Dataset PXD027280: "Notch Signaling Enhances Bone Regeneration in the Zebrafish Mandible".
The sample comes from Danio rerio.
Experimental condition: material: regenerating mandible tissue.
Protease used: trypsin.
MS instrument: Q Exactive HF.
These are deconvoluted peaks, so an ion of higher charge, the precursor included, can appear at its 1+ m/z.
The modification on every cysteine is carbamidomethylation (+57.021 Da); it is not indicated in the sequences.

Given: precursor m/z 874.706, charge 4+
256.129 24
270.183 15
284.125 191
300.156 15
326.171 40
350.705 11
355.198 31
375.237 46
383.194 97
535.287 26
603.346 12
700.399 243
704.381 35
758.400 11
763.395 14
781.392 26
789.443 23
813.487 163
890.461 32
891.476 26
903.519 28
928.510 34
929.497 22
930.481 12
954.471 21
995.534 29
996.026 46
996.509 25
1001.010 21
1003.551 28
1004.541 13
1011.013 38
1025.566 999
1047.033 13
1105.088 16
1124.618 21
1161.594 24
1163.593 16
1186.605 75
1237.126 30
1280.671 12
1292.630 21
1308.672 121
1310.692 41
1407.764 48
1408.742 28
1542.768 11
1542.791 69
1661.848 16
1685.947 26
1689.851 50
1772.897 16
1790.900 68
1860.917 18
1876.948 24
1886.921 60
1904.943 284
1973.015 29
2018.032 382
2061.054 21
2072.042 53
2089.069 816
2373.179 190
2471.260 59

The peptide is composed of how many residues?
31 residues in total.

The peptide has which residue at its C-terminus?
Arginine, written R.

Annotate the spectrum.
284.125,int. PGE
300.156,int. EIG
326.171,int. EVP
350.705,y6++
375.237,y3+
383.194,int. PGEV
603.346,y5+
700.399,y6+
704.381,y13++
763.395,b13-NH3++
813.487,y7+
890.461,b7+
928.510,y8+
1001.010,b17-NH3++
1003.551,b8+
1025.566,y9+
1124.618,y10+
1161.594,b10+
1186.605,b21++
1308.672,b11+
1310.692,y12+
1407.764,y13+
1542.791,b13+
1661.848,y30-NH3++
1689.851,b14+
1772.897,b15-H2O+
1790.900,b15+
1876.948,a16+
1886.921,b16-H2O+
1904.943,b16+
2018.032,b17+
2072.042,b18-NH3+
2089.069,b18+
2471.260,b22+

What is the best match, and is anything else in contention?
- RGVWVYEIGTFPHFTNIAPGEVPDLPLDSLR (99%)

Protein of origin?
Nidogen 1a (nid1a, F1RAG3), residues 242 to 272.

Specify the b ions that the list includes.
b7, b8, b10, b11, b13, b14, b15, b16, b17, b18, b21 and b22.

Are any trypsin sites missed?
1 (after R1).